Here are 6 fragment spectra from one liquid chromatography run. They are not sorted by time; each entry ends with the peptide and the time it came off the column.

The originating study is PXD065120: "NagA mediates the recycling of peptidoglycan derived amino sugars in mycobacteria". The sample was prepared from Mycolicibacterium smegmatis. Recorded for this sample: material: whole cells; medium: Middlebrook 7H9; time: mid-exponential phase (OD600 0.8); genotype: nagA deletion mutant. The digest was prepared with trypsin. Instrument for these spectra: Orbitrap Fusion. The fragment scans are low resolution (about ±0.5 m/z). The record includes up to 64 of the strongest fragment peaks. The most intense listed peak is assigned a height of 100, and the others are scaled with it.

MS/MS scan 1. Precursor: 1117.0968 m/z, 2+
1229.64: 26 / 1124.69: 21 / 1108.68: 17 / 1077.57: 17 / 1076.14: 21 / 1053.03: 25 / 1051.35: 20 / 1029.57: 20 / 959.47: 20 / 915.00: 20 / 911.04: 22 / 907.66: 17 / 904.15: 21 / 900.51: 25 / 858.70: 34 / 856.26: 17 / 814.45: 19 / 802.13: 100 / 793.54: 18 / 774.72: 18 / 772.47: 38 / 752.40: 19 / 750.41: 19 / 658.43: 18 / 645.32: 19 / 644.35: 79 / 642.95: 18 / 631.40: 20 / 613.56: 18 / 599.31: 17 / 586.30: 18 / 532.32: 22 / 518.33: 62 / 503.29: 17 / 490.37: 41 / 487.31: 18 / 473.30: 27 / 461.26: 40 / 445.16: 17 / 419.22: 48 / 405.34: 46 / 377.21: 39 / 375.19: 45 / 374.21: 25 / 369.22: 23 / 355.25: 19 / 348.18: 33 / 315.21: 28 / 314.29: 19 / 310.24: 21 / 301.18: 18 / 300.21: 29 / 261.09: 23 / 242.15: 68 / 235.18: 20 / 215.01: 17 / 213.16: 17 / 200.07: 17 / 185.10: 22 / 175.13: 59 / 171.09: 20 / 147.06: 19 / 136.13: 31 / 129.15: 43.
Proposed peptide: AVAYLLPYIEAEKKPGDAER, probability 99%
Fragment annotation:
1229.64: 26 <y11+> / 1124.69: 21 <?> / 1108.68: 17 <?> / 1077.57: 17 <?> / 1076.14: 21 <?> / 1053.03: 25 <?> / 1051.35: 20 <?> / 1029.57: 20 <y9+> / 959.47: 20 <?> / 915.00: 20 <y16++> / 911.04: 22 <?> / 907.66: 17 <?> / 904.15: 21 <?> / 900.51: 25 <y8+> / 858.70: 34 <y15++> / 856.26: 17 <?> / 814.45: 19 <?> / 802.13: 100 <y14++> / 793.54: 18 <?> / 774.72: 18 <?> / 772.47: 38 <y7+> / 752.40: 19 <?> / 750.41: 19 <?> / 658.43: 18 <?> / 645.32: 19 <y6+ 13C> / 644.35: 79 <y6+> / 642.95: 18 <?> / 631.40: 20 <b6+> / 613.56: 18 <?> / 599.31: 17 <?> / 586.30: 18 <?> / 532.32: 22 <?> / 518.33: 62 <b5+> / 503.29: 17 <?> / 490.37: 41 <y4+ or a5+> / 487.31: 18 <?> / 473.30: 27 <?> / 461.26: 40 <?> / 445.16: 17 <?> / 419.22: 48 <?> / 405.34: 46 <b4+> / 377.21: 39 <a4+> / 375.19: 45 <y3+> / 374.21: 25 <?> / 369.22: 23 <?> / 355.25: 19 <?> / 348.18: 33 <?> / 315.21: 28 <?> / 314.29: 19 <?> / 310.24: 21 <?> / 301.18: 18 <?> / 300.21: 29 <?> / 261.09: 23 <?> / 242.15: 68 <b3+> / 235.18: 20 <?> / 215.01: 17 <?> / 213.16: 17 <?> / 200.07: 17 <?> / 185.10: 22 <?> / 175.13: 59 <y1+> / 171.09: 20 <b2+> / 147.06: 19 <?> / 136.13: 31 <Imm-Y> / 129.15: 43 <?>.
Elution time: 61.8 minutes

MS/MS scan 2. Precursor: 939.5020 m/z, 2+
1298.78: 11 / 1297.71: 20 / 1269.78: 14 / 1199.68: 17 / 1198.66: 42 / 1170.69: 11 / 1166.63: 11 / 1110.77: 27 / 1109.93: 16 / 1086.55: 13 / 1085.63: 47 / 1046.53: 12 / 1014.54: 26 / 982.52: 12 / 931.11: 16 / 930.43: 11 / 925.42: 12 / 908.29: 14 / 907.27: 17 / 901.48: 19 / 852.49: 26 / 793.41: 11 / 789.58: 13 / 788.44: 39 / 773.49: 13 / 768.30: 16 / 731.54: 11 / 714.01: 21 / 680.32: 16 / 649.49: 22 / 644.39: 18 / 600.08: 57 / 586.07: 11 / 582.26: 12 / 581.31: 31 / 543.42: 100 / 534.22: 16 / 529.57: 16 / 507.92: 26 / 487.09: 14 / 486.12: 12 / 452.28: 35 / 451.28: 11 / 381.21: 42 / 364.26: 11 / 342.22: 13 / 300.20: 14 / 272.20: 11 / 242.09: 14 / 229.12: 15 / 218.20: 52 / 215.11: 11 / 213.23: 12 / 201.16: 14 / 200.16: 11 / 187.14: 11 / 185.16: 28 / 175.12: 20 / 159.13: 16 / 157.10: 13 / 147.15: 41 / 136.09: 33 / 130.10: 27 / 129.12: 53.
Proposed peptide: LTGRTDEQLALVEAYAK, probability 99%
Fragment annotation:
1298.78: 11 <b12+ 13C> / 1297.71: 20 <b12+> / 1269.78: 14 <a12+> / 1199.68: 17 <b11+ 13C> / 1198.66: 42 <b11+> / 1170.69: 11 <a11+> / 1166.63: 11 <?> / 1110.77: 27 <?> / 1109.93: 16 <?> / 1086.55: 13 <b10+ 13C> / 1085.63: 47 <b10+> / 1046.53: 12 <?> / 1014.54: 26 <b9+> / 982.52: 12 <?> / 931.11: 16 <?> / 930.43: 11 <precursor-H2O++> / 925.42: 12 <?> / 908.29: 14 <?> / 907.27: 17 <?> / 901.48: 19 <b8+> / 852.49: 26 <?> / 793.41: 11 <y7+> / 789.58: 13 <?> / 788.44: 39 <?> / 773.49: 13 <b7+> / 768.30: 16 <?> / 731.54: 11 <?> / 714.01: 21 <b13++> / 680.32: 16 <y6+> / 649.49: 22 <b12++> / 644.39: 18 <b6+> / 600.08: 57 <b11++> / 586.07: 11 <?> / 582.26: 12 <y5+ 13C> / 581.31: 31 <y5+> / 543.42: 100 <b10++> / 534.22: 16 <?> / 529.57: 16 <?> / 507.92: 26 <b9++> / 487.09: 14 <?> / 486.12: 12 <?> / 452.28: 35 <y4+> / 451.28: 11 <b8++> / 381.21: 42 <y3+> / 364.26: 11 <y3-NH3+> / 342.22: 13 <?> / 300.20: 14 <?> / 272.20: 11 <b3+> / 242.09: 14 <?> / 229.12: 15 <?> / 218.20: 52 <y2+> / 215.11: 11 <b2+> / 213.23: 12 <?> / 201.16: 14 <y2-NH3+> / 200.16: 11 <y2-H2O+> / 187.14: 11 <a2+> / 185.16: 28 <?> / 175.12: 20 <?> / 159.13: 16 <?> / 157.10: 13 <?> / 147.15: 41 <y1+> / 136.09: 33 <Imm-Y> / 130.10: 27 <?> / 129.12: 53 <y1-H2O+>.
Elution time: 64.5 minutes

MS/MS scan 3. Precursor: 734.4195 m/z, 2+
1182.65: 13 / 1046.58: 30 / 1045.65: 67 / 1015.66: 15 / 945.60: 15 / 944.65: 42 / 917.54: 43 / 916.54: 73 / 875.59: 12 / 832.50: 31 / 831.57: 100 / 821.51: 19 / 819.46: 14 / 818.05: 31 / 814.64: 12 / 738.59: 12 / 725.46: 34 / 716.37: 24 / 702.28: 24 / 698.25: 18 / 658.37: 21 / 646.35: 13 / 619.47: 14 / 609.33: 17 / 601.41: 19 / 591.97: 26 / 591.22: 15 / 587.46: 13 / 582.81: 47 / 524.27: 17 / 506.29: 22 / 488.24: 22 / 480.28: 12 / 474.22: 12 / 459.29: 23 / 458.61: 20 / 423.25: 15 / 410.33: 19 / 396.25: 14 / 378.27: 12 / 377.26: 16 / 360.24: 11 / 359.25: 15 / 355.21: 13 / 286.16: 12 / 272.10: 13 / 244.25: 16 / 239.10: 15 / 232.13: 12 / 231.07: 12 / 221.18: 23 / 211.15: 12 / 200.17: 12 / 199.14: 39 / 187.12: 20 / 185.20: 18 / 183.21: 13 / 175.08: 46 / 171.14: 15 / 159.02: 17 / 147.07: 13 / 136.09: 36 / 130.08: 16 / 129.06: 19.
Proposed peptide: EGVHTLPVLYALR, probability 99%
Fragment annotation:
1182.65: 13 <y10+> / 1046.58: 30 <y9+ 13C> / 1045.65: 67 <y9+> / 1015.66: 15 <?> / 945.60: 15 <y8+ 13C> / 944.65: 42 <y8+> / 917.54: 43 <?> / 916.54: 73 <?> / 875.59: 12 <?> / 832.50: 31 <y7+ 13C> / 831.57: 100 <y7+> / 821.51: 19 <?> / 819.46: 14 <?> / 818.05: 31 <?> / 814.64: 12 <?> / 738.59: 12 <?> / 725.46: 34 <precursor-H2O++> / 716.37: 24 <b7-H2O+> / 702.28: 24 <?> / 698.25: 18 <?> / 658.37: 21 <?> / 646.35: 13 <?> / 619.47: 14 <?> / 609.33: 17 <a6+> / 601.41: 19 <?> / 591.97: 26 <y10++> / 591.22: 15 <?> / 587.46: 13 <?> / 582.81: 47 <?> / 524.27: 17 <b5+> / 506.29: 22 <b5-H2O+> / 488.24: 22 <?> / 480.28: 12 <?> / 474.22: 12 <?> / 459.29: 23 <?> / 458.61: 20 <?> / 423.25: 15 <b4+> / 410.33: 19 <?> / 396.25: 14 <?> / 378.27: 12 <?> / 377.26: 16 <?> / 360.24: 11 <?> / 359.25: 15 <y3+> / 355.21: 13 <?> / 286.16: 12 <b3+> / 272.10: 13 <?> / 244.25: 16 <?> / 239.10: 15 <?> / 232.13: 12 <?> / 231.07: 12 <?> / 221.18: 23 <?> / 211.15: 12 <?> / 200.17: 12 <?> / 199.14: 39 <?> / 187.12: 20 <b2+> / 185.20: 18 <?> / 183.21: 13 <?> / 175.08: 46 <y1+> / 171.14: 15 <?> / 159.02: 17 <a2+> / 147.07: 13 <?> / 136.09: 36 <Imm-Y> / 130.08: 16 <?> / 129.06: 19 <?>.
Elution time: 70.0 minutes

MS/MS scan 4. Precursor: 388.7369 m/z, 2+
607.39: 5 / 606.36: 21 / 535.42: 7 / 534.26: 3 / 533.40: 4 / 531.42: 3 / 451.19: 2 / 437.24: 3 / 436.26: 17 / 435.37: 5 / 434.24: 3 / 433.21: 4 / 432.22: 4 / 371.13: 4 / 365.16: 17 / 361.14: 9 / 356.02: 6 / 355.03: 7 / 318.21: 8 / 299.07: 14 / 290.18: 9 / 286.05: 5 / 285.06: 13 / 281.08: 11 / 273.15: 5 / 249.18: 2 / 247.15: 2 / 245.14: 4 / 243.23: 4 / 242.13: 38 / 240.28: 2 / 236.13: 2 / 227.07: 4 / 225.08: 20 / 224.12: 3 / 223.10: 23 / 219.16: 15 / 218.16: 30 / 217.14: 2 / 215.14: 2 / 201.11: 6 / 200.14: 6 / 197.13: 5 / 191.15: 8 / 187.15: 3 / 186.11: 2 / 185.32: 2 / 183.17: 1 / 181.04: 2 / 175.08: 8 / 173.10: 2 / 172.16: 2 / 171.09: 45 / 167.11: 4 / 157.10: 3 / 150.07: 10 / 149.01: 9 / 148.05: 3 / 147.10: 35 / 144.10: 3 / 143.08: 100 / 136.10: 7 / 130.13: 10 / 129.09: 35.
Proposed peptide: AVAVAFAK, probability 99%
Fragment annotation:
607.39: 5 <y6+ 13C> / 606.36: 21 <y6+> / 535.42: 7 <?> / 534.26: 3 <?> / 533.40: 4 <?> / 531.42: 3 <?> / 451.19: 2 <?> / 437.24: 3 <y4+ 13C> / 436.26: 17 <y4+> / 435.37: 5 <?> / 434.24: 3 <?> / 433.21: 4 <?> / 432.22: 4 <?> / 371.13: 4 <?> / 365.16: 17 <y3+> / 361.14: 9 <?> / 356.02: 6 <?> / 355.03: 7 <?> / 318.21: 8 <?> / 299.07: 14 <?> / 290.18: 9 <?> / 286.05: 5 <?> / 285.06: 13 <?> / 281.08: 11 <?> / 273.15: 5 <?> / 249.18: 2 <?> / 247.15: 2 <?> / 245.14: 4 <?> / 243.23: 4 <?> / 242.13: 38 <b3+> / 240.28: 2 <?> / 236.13: 2 <?> / 227.07: 4 <?> / 225.08: 20 <?> / 224.12: 3 <?> / 223.10: 23 <?> / 219.16: 15 <?> / 218.16: 30 <y2+> / 217.14: 2 <?> / 215.14: 2 <?> / 201.11: 6 <y2-NH3+> / 200.14: 6 <y2-H2O+> / 197.13: 5 <?> / 191.15: 8 <?> / 187.15: 3 <?> / 186.11: 2 <?> / 185.32: 2 <?> / 183.17: 1 <?> / 181.04: 2 <?> / 175.08: 8 <?> / 173.10: 2 <?> / 172.16: 2 <?> / 171.09: 45 <b2+> / 167.11: 4 <?> / 157.10: 3 <?> / 150.07: 10 <?> / 149.01: 9 <?> / 148.05: 3 <?> / 147.10: 35 <y1+> / 144.10: 3 <?> / 143.08: 100 <a2+> / 136.10: 7 <?> / 130.13: 10 <?> / 129.09: 35 <y1-H2O+>.
Elution time: 32.6 minutes

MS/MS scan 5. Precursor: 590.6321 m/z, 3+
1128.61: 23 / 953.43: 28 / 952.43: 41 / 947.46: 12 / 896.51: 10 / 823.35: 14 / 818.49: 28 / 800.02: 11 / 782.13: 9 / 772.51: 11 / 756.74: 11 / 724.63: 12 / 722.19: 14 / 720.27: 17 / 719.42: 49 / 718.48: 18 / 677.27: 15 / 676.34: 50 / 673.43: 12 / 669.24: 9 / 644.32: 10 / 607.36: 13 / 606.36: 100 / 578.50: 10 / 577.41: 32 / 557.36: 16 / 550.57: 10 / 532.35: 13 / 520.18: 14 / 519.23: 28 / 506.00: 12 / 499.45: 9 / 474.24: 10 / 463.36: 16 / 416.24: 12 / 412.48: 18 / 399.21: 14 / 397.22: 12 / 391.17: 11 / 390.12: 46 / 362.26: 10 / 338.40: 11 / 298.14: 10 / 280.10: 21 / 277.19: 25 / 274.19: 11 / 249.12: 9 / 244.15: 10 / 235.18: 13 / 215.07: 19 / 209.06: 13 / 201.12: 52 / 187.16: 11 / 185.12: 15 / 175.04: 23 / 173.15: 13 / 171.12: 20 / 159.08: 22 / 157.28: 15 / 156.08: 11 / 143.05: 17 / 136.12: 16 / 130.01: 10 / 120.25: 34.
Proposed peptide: AHAPEAVFEVLSEASRG, probability 99%
Fragment annotation:
1128.61: 23 <?> / 953.43: 28 <b9+ 13C> / 952.43: 41 <b9+> / 947.46: 12 <y9+> / 896.51: 10 <?> / 823.35: 14 <b8+> / 818.49: 28 <y8+> / 800.02: 11 <?> / 782.13: 9 <?> / 772.51: 11 <?> / 756.74: 11 <?> / 724.63: 12 <?> / 722.19: 14 <?> / 720.27: 17 <y7+ 13C> / 719.42: 49 <y7+> / 718.48: 18 <?> / 677.27: 15 <b7+ 13C> / 676.34: 50 <b7+> / 673.43: 12 <?> / 669.24: 9 <?> / 644.32: 10 <?> / 607.36: 13 <y6+ 13C> / 606.36: 100 <y6+> / 578.50: 10 <b6+ 13C> / 577.41: 32 <b6+> / 557.36: 16 <?> / 550.57: 10 <?> / 532.35: 13 <?> / 520.18: 14 <?> / 519.23: 28 <y5+> / 506.00: 12 <?> / 499.45: 9 <?> / 474.24: 10 <y9++> / 463.36: 16 <?> / 416.24: 12 <?> / 412.48: 18 <b8++> / 399.21: 14 <?> / 397.22: 12 <?> / 391.17: 11 <y4+ 13C> / 390.12: 46 <y4+> / 362.26: 10 <?> / 338.40: 11 <?> / 298.14: 10 <?> / 280.10: 21 <b3+> / 277.19: 25 <?> / 274.19: 11 <?> / 249.12: 9 <?> / 244.15: 10 <?> / 235.18: 13 <?> / 215.07: 19 <y2-NH3+> / 209.06: 13 <b2+> / 201.12: 52 <?> / 187.16: 11 <?> / 185.12: 15 <?> / 175.04: 23 <?> / 173.15: 13 <?> / 171.12: 20 <?> / 159.08: 22 <?> / 157.28: 15 <?> / 156.08: 11 <?> / 143.05: 17 <?> / 136.12: 16 <?> / 130.01: 10 <?> / 120.25: 34 <Imm-F>.
Elution time: 77.0 minutes

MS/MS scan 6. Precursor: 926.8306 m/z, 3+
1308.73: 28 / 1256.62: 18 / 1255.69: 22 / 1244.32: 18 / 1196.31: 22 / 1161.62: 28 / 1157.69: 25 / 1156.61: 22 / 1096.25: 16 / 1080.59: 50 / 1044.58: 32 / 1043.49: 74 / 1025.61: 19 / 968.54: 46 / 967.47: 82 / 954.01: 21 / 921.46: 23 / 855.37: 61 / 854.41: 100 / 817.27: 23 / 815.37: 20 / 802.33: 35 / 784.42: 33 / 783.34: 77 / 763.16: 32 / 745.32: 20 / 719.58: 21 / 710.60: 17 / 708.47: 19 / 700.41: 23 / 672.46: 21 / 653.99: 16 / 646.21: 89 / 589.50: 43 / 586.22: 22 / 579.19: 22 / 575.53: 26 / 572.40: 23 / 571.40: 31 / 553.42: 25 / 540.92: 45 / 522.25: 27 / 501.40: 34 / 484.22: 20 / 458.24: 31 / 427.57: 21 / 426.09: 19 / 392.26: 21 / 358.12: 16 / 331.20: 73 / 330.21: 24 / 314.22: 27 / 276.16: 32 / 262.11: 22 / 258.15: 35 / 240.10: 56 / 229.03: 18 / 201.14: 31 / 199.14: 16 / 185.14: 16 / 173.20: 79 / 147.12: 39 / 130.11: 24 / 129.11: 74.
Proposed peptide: SIEKLEDLDLVSQDLLIAHAGELEK, probability 99%
Fragment annotation:
1308.73: 28 <y12+> / 1256.62: 18 <b11+ 13C> / 1255.69: 22 <b11+> / 1244.32: 18 <?> / 1196.31: 22 <?> / 1161.62: 28 <?> / 1157.69: 25 <?> / 1156.61: 22 <b10+> / 1096.25: 16 <?> / 1080.59: 50 <y10+> / 1044.58: 32 <b9+ 13C> / 1043.49: 74 <b9+> / 1025.61: 19 <?> / 968.54: 46 <y9+ 13C> / 967.47: 82 <y9+> / 954.01: 21 <b17-H2O++> / 921.46: 23 <?> / 855.37: 61 <y8+ 13C> / 854.41: 100 <y8+> / 817.27: 23 <y22+++> / 815.37: 20 <b7+> / 802.33: 35 <?> / 784.42: 33 <y7+ 13C> / 783.34: 77 <y7+> / 763.16: 32 <?> / 745.32: 20 <?> / 719.58: 21 <?> / 710.60: 17 <?> / 708.47: 19 <?> / 700.41: 23 <b6+> / 672.46: 21 <?> / 653.99: 16 <?> / 646.21: 89 <y6+> / 589.50: 43 <?> / 586.22: 22 <?> / 579.19: 22 <?> / 575.53: 26 <?> / 572.40: 23 <?> / 571.40: 31 <b5+> / 553.42: 25 <?> / 540.92: 45 <?> / 522.25: 27 <b9++> / 501.40: 34 <?> / 484.22: 20 <y9++> / 458.24: 31 <b4+> / 427.57: 21 <?> / 426.09: 19 <?> / 392.26: 21 <y7++> / 358.12: 16 <?> / 331.20: 73 <?> / 330.21: 24 <b3+> / 314.22: 27 <?> / 276.16: 32 <y2+> / 262.11: 22 <?> / 258.15: 35 <?> / 240.10: 56 <?> / 229.03: 18 <?> / 201.14: 31 <b2+> / 199.14: 16 <?> / 185.14: 16 <?> / 173.20: 79 <a2+> / 147.12: 39 <y1+> / 130.11: 24 <?> / 129.11: 74 <y1-H2O+>.
Elution time: 97.2 minutes